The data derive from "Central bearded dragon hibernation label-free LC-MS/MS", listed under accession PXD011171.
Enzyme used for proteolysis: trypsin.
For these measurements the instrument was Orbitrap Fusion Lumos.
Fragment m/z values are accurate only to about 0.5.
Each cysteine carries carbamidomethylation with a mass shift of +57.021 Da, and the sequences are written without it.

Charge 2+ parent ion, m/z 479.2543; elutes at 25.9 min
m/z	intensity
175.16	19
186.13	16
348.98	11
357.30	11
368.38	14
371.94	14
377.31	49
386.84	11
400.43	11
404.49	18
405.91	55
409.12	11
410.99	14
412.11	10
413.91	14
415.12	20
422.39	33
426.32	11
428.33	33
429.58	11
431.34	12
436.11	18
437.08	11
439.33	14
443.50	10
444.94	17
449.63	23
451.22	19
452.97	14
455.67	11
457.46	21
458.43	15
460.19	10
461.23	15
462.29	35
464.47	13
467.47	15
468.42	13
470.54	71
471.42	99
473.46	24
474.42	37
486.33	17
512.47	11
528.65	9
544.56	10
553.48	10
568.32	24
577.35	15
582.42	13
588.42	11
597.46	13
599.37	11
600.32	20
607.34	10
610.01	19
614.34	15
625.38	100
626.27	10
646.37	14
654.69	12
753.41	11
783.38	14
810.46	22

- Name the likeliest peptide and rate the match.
  FGKGGQAHR (firm)

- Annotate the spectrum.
  625.38 [y6]; 470.54 [prec-H2O^2+]; 405.91 [y8^2+]; 377.31 [y7^2+]; 568.32 [y5]; 810.46 [y8]; 175.16 [y1]; 783.38 [b8]; 646.37 [b7]; 753.41 [y7]; 626.27 [y6 iso1]